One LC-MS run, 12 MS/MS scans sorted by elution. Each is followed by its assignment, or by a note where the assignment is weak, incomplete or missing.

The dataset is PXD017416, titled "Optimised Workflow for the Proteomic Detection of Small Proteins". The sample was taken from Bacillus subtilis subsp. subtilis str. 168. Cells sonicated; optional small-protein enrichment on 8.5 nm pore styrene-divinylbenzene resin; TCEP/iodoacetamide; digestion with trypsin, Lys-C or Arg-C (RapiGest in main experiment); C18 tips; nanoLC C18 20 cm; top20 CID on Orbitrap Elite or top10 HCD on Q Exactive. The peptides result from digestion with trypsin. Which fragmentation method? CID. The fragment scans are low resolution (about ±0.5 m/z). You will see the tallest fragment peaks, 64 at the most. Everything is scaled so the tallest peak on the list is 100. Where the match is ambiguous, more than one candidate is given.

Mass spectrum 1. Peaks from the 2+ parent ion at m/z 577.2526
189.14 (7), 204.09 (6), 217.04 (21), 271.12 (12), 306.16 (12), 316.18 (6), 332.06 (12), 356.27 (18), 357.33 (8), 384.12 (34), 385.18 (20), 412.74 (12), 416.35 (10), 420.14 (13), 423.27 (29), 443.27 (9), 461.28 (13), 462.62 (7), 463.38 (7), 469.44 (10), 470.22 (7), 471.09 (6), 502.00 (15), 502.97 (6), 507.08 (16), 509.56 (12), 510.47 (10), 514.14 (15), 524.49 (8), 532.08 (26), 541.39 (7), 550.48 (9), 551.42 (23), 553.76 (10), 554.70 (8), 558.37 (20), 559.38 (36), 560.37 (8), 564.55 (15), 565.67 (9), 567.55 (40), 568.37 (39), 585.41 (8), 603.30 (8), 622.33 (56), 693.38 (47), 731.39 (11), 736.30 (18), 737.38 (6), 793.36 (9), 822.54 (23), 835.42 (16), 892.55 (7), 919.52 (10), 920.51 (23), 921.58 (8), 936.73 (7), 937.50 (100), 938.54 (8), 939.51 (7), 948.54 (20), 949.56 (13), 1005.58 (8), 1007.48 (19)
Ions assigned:
423.27,y3
551.42,y4
622.33,y5
693.38,y6
822.54,y7
937.50,y8
469.44,y8 2+
217.04,b2
332.06,b3
461.28,b4
603.30,b6
731.39,b7
1007.48,b9
443.27,b4-H2O
514.14,b5-H2O
189.14,a2
938.54,y8 13C
Candidates, best first:
- SEDEAAQFEK [secure]
Modified residues: none
Theoretical neutral mass: 1152.4935 Da
Matched intensity: 39%
Backbone bonds with an ion: 7 of 9
Precursor neutral mass: 1152.491 Da
Order not fixed by the main ion series: S1-E2, F8-E9

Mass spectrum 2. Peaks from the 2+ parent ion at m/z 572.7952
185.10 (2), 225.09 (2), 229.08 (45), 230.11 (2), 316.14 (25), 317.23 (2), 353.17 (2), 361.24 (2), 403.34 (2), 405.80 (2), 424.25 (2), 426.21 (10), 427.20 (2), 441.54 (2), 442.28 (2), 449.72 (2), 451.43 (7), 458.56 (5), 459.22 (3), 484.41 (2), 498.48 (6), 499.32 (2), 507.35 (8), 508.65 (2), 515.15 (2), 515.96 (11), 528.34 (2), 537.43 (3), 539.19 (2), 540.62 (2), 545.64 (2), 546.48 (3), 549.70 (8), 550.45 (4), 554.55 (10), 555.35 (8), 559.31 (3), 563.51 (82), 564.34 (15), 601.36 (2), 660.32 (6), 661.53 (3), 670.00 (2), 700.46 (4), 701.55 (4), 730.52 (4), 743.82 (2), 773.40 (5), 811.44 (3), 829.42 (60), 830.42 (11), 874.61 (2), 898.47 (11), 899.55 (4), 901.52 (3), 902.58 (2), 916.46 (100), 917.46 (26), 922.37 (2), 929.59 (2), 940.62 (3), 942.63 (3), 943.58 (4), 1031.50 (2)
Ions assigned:
700.46,y6
829.42,y7
916.46,y8
229.08,b2 or y2
316.14,y3 or b3
507.35,b9 2+ or y9-H2O 2+
898.47,y8-H2O or b8-H2O
563.51,p-H2O 2+
830.42,y7 13C
917.46,y8 13C
Candidates, best first:
- LDSEREVSPL [secure]
Modified residues: none
Theoretical neutral mass: 1143.5772 Da
Matched intensity: 66%
Backbone bonds with an ion: 3 of 9
Precursor neutral mass: 1143.576 Da
Order not fixed by the main ion series: L1-D2, R5-L10

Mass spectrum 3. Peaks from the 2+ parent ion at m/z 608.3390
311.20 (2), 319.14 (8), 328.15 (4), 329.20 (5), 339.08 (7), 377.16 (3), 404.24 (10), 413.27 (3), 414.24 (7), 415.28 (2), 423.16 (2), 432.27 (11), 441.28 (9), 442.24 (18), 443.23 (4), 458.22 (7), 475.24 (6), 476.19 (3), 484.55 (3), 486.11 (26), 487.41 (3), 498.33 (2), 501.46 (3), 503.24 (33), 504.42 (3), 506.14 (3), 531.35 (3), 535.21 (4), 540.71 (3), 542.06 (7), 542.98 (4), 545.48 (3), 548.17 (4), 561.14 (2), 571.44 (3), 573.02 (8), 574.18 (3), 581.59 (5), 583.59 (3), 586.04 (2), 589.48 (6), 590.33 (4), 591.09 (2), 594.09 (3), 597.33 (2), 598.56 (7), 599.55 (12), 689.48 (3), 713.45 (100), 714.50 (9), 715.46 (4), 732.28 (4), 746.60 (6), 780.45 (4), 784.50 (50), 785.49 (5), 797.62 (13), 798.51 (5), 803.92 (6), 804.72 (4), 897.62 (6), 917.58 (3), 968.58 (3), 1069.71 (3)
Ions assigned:
501.46,y5
713.45,y7
784.50,y8
897.62,y9
319.14,b3
432.27,b4
503.24,b5
1069.71,b11
414.24,b4-H2O
404.24,a4
475.24,a5
599.55,p-H2O 2+
504.42,b5 13C
714.50,y7 13C
785.49,y8 13C
Candidates, best first:
- FGNLAPDGAIIK [secure]
Modified residues: none
Theoretical neutral mass: 1214.6659 Da
Matched intensity: 52%
Backbone bonds with an ion: 5 of 11
Precursor neutral mass: 1214.663 Da
Order not fixed by the main ion series: F1-N3, P6-D7, G8-I11

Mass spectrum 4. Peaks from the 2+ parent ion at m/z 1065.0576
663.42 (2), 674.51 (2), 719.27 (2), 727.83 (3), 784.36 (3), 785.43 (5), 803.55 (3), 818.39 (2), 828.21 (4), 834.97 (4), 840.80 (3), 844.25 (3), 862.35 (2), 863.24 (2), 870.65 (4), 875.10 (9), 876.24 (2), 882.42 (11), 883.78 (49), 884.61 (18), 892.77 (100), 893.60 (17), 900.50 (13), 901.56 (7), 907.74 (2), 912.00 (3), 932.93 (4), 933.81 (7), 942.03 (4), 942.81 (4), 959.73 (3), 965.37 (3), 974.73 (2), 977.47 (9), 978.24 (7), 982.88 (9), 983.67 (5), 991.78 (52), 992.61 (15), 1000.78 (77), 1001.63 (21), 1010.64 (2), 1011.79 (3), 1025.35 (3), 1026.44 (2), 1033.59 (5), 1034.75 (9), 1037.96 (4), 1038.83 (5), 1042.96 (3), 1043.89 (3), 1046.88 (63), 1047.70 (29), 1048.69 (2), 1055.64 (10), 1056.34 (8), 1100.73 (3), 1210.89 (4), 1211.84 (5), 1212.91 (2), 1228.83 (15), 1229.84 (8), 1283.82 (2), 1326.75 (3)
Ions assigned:
674.51,y6
803.55,y7
959.73,y8
1228.83,y10
900.50,b8
892.77,b15 2+
991.78,b17 2+
1210.89,y10-H2O
1211.84,y10-NH3
882.42,b8-H2O
901.56,b8 13C
1212.91,y10-NH3 13C
1229.84,y10 13C
Candidates, best first:
- EANVSFHDRLREITDVVK at M+1 [secure]
Modified residues: none
Theoretical neutral mass: 2127.1073 Da
Matched intensity: 32%
Backbone bonds with an ion: 6 of 17
Precursor neutral mass: 2128.101 Da (M+1 peak)
Order not fixed by the main ion series: E1-D8, R9-L10, I13-D15

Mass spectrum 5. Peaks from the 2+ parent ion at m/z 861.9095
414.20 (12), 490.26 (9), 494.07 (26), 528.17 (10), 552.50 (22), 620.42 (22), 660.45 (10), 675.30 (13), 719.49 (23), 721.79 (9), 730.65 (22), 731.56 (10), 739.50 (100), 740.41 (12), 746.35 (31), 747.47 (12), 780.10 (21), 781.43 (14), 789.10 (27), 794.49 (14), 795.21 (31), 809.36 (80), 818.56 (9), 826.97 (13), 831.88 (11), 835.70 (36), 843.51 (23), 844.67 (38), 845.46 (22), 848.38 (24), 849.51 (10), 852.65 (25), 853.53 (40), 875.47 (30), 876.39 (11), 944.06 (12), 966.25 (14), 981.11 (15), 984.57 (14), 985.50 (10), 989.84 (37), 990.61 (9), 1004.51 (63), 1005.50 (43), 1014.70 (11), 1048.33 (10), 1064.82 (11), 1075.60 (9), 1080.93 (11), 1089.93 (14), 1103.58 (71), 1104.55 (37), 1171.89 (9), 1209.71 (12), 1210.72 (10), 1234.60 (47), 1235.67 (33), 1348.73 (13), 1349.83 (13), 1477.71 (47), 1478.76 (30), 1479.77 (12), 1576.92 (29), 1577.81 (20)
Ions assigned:
620.42,y5
719.49,y6
848.38,y7
414.20,b3
528.17,b4
675.30,b5
746.35,b6
875.47,b7
1004.51,b8
1103.58,b9
552.50,b9 2+
1234.60,b10
1348.73,b11
1477.71,b12
739.50,b12 2+
789.10,b13 2+
1075.60,a9
747.47,b6 13C
849.51,y7 13C
876.39,b7 13C
1005.50,b8 13C
1104.55,b9 13C
1235.67,b10 13C
1349.83,b11 13C
1478.76,b12 13C
Candidates, best first:
- RQENFAEEVMNQ[+0.9840]VK [probable]
- RQENFAEEVMN[+0.9840]QVK [outside chance]
Modified residues: deamidation on Q12
Theoretical neutral mass: 1721.8043 Da
Matched intensity: 51%
Backbone bonds with an ion: 11 of 13
Precursor neutral mass: 1721.804 Da
Order not fixed by the main ion series: R1-E3

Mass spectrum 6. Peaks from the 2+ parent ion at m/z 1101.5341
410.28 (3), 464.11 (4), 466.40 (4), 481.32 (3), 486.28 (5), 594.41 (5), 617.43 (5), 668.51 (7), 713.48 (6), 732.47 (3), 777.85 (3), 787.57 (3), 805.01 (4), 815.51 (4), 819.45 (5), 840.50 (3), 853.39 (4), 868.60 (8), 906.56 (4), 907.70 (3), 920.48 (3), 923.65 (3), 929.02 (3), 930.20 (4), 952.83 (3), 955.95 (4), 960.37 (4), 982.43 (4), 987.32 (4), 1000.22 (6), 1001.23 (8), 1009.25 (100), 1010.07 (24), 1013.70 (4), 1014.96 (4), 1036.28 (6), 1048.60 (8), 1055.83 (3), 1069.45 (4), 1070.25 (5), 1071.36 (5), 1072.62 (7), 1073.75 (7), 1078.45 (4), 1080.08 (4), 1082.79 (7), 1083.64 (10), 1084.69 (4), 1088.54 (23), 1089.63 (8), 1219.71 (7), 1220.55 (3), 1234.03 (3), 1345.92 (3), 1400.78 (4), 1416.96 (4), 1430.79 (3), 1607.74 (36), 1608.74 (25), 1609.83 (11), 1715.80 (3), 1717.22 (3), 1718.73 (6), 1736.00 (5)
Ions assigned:
486.28,y4
617.43,y5
732.47,y6
819.45,y7
1088.54,y10
1219.71,y11
1607.74,y14
1736.00,y15
868.60,y15 2+
1009.25,y18 2+
466.40,b5
594.41,b6
1715.80,b16
1718.73,y15-NH3
1089.63,y10 13C
1220.55,y11 13C
1608.74,y14 13C
Candidates, best first:
- AIPAIQPYQMPTASDMPQNK at M+1 [probable]
Modified residues: none
Theoretical neutral mass: 2200.0657 Da
Matched intensity: 52%
Backbone bonds with an ion: 9 of 19
Precursor neutral mass: 2201.054 Da (M+1 peak)
Order not fixed by the main ion series: A1-I2, P3-I5, P7-Q9, P11-A13, P17-K20

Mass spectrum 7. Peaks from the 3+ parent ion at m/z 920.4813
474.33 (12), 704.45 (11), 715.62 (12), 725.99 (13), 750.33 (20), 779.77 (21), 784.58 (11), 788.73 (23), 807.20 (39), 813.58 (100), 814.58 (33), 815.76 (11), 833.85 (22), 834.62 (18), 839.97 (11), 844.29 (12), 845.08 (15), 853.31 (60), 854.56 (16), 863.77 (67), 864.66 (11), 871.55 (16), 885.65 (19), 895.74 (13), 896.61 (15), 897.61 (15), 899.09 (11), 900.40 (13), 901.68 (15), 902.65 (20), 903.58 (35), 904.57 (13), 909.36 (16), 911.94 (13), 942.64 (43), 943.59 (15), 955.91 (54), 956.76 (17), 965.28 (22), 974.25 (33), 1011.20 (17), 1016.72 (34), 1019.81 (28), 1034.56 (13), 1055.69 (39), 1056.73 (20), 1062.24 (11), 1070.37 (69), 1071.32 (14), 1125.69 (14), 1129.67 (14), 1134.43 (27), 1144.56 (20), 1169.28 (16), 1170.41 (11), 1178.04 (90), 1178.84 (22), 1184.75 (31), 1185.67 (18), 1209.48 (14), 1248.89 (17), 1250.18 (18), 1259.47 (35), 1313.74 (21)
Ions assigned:
474.33,y4
813.58,y7
942.64,y8
1055.69,y9
1184.75,y10
750.33,y12 2+
807.20,y13 2+
863.77,y14 2+
955.91,y16 2+
1019.81,y17 2+
1070.37,y18 2+
1134.43,y19 2+
1178.04,y20 2+
1259.47,y21 2+
1034.56,b9
788.73,b13 2+
853.31,b14 2+
974.25,b16 2+
1209.48,b20 2+
704.45,b6-H2O
903.58,b8-H2O
1129.67,b10-H2O
965.28,b16-H2O 2+
1248.89,b21-H2O 2+
814.58,y7 13C
904.57,b8-H2O 13C
943.59,y8 13C
1056.73,y9 13C
1185.67,y10 13C
Candidates, best first:
- ELYSQTQAILNKE[+57.0215]EIEPEIMPVK [outside chance]
- ELYSQTQAILNK[+57.0215]EEIEPEIMPVK [outside chance]
- ELYSQTQAILNKEE[+57.0215]IEPEIMPVK [outside chance]
Precursor neutral mass: 2758.422 Da

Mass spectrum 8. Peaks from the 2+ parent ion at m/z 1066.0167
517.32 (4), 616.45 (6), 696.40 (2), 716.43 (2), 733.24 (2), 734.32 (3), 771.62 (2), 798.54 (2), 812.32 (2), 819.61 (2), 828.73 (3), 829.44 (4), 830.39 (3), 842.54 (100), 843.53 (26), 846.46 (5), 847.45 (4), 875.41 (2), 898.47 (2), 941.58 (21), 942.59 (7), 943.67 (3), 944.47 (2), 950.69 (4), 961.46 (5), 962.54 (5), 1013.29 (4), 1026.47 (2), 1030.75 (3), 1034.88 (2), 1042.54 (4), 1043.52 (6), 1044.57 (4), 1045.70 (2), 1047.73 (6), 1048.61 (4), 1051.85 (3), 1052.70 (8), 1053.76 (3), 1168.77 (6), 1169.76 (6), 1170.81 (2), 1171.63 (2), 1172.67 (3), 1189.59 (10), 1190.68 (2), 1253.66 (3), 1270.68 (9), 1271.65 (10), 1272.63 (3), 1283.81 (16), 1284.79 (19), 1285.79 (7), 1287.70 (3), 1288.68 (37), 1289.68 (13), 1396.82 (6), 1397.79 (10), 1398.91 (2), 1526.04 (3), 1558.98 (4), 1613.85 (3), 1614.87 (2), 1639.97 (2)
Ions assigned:
517.32,y5
616.45,y6
842.54,y8
941.58,y9
1168.77,y11
1283.81,y12
1396.82,y13
1639.97,y15
950.69,y17 2+
734.32,b6
847.45,b7
962.54,b8
1189.59,b10
1288.68,b11
1613.85,b14
1052.70,y10-NH3
716.43,b6-H2O
829.44,b7-H2O
1043.52,b9-H2O
1171.63,b10-H2O
1172.67,b10-NH3
1270.68,b11-H2O
1271.65,b11-NH3
843.53,y8 13C
942.59,y9 13C
1053.76,y10-NH3 13C
1169.76,y11 13C
1190.68,b10 13C
1272.63,b11-NH3 13C
1289.68,b11 13C
1614.87,b14 13C
Candidates, best first:
- TEEMN[+0.9840]QIDVQVPEVGDVVK at M+1 [uncertain]
- TEEMNQIDVQ[+0.9840]VPEVGDVVK at M+1 [outside chance]
Precursor neutral mass: 2130.019 Da (M+1 peak)

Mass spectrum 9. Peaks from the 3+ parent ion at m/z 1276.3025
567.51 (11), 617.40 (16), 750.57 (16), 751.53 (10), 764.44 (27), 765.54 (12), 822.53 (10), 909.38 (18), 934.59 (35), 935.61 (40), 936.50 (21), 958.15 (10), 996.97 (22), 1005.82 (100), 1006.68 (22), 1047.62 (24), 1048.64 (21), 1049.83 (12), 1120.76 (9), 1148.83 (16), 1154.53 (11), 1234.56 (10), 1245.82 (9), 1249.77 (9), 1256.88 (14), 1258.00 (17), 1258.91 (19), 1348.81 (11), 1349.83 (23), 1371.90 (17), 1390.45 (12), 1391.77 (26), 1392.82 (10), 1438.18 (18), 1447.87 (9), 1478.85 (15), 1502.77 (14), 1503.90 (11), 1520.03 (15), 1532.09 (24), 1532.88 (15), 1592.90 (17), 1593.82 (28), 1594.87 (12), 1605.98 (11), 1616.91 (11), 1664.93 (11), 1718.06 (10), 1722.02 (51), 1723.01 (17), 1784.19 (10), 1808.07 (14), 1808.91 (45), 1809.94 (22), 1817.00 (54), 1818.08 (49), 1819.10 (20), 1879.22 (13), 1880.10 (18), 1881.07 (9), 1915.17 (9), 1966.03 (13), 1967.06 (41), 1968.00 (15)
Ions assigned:
617.40,y6
764.44,y7
934.59,y9
1047.62,y10
1391.77,y13
1005.82,y18 2+
1502.77,b13
1817.00,b16
1390.45,b24 2+
1532.09,b27 2+
1664.93,y15-H2O
765.54,y7 13C
1392.82,y13 13C
1503.90,b13 13C
1818.08,b16 13C
Candidates, best first:
- VDRPFLGVQMIDMSQVPETYQENTLGLFGDQLGK at M+1 [uncertain]
- VDRPFLGVQMIDMSQ[+0.9840]VPETYQENTLGLFGDQLGK [outside chance]
- VDRPFLGVQ[+0.9840]MIDMSQVPETYQENTLGLFGDQLGK [outside chance]
Precursor neutral mass: 3825.886 Da (M+1 peak)

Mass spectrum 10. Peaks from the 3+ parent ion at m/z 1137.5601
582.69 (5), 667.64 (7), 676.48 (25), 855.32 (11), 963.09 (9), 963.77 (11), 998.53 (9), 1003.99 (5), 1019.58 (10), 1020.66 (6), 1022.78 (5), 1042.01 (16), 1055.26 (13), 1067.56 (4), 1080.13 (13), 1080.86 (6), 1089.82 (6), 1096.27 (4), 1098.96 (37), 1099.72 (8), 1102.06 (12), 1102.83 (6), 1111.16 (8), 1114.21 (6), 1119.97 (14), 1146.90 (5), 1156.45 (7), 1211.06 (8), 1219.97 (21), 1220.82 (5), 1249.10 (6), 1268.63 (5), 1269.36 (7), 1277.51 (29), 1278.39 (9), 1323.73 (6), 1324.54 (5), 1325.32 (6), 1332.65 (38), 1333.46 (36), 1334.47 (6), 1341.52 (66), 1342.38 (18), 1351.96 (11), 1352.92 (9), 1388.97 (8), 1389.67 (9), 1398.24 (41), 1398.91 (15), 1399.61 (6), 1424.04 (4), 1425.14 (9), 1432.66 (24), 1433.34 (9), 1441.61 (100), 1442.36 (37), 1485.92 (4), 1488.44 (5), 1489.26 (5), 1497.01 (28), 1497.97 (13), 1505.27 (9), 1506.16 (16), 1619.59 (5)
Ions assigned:
855.32,y15 2+
1098.96,y20 2+
1219.97,y22 2+
1341.52,y24 2+
1398.24,y25 2+
1441.61,y26 2+
1506.16,y27 2+
1042.01,y28 3+
1485.92,b14
1211.06,y22-H2O 2+
1268.63,y23-H2O 2+
1332.65,y24-H2O 2+
1432.66,y26-H2O 2+
963.77,y17 2+ or b18-H2O 2+
1277.51,y23 2+ or y11-H2O
1389.67,y25-NH3 2+ or y25-H2O 2+
Candidates, best first:
- ATDLQSIQDEISALTDEIDGISN[+0.9840]RTEFN[+0.9840]GKK [uncertain]
- ATDLQSIQDEISALTDEIDGISNRTEFN[+0.9840]GKK at M+1 [outside chance]
- ATDLQSIQ[+0.9840]DEISALTDEIDGISNRTEFN[+0.9840]GKK [outside chance]
Precursor neutral mass: 3409.658 Da

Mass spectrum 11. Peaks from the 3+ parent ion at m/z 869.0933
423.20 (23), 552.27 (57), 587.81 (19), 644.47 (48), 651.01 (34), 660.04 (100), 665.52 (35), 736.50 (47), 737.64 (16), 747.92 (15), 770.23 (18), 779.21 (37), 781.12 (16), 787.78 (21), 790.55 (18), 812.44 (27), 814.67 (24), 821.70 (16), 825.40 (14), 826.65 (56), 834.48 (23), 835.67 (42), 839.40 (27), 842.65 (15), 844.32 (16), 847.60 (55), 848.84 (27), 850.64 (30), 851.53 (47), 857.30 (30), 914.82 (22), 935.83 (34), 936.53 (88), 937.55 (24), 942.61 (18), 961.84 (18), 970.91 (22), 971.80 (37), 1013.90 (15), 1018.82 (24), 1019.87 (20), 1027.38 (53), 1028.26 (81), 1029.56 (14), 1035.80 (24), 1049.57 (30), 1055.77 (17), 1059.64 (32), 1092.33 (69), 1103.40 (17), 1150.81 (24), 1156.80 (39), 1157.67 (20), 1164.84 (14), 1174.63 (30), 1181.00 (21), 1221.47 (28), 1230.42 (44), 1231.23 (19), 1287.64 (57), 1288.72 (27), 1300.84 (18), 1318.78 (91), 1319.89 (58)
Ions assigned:
423.20,y3
552.27,y4
665.52,y5
736.50,y6
936.53,y8
1049.57,y9
1150.81,y10
1318.78,y12
660.04,y12 2+
790.55,b6
847.60,b7
1059.64,b9
1174.63,b10
587.81,b10 2+
1287.64,b11
644.47,b11 2+
779.21,b14 2+
835.67,b15 2+
935.83,b17 2+
970.91,b18 2+
1027.38,b19 2+
1092.33,b20 2+
1156.80,b21 2+
1230.42,b22 2+
1018.82,b19-H2O 2+
737.64,y6 13C
937.55,y8 13C
1288.72,b11 13C
1319.89,y12 13C
Candidates, best first:
- EERMEN[+0.9840]GIVDLPATLAEALEEFK [probable]
Modified residues: deamidation on N6
Theoretical neutral mass: 2604.2629 Da
Matched intensity: 59%
Backbone bonds with an ion: 14 of 22
Precursor neutral mass: 2604.258 Da
Order not fixed by the main ion series: E1-N6, I8-V9, P12-A13, A16-E17

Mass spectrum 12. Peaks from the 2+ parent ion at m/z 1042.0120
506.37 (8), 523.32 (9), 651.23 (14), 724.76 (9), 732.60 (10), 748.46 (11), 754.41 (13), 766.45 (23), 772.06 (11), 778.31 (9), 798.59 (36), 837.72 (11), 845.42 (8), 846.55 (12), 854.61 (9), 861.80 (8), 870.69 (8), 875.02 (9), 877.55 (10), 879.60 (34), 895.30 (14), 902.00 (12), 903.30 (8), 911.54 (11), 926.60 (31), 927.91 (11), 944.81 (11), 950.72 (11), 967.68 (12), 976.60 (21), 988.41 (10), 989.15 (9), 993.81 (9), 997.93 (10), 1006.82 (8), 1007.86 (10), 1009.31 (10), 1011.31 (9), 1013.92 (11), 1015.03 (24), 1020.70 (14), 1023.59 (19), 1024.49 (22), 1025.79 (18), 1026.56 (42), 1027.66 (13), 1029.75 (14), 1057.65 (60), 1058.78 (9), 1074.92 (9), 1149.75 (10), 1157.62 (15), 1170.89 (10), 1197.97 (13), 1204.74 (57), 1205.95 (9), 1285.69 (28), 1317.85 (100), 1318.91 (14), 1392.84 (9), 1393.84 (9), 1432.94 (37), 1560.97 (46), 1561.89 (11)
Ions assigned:
523.32,y4
766.45,y7
879.60,y8
1026.56,y9
1157.62,y10
1285.69,y11
798.59,b7
926.60,b8
1057.65,b9
1204.74,b10
1317.85,b11
1432.94,b12
1560.97,b14
748.46,y7-H2O
1027.66,y9 13C
1058.78,b9 13C
1318.91,b11 13C
1561.89,b14 13C
Candidates, best first:
- DLARQTIQMFIDGAFDEL [secure]
Modified residues: none
Theoretical neutral mass: 2082.0092 Da
Matched intensity: 52%
Backbone bonds with an ion: 7 of 17
Precursor neutral mass: 2082.009 Da
Order not fixed by the main ion series: D1-I7, G13-A14, F15-L18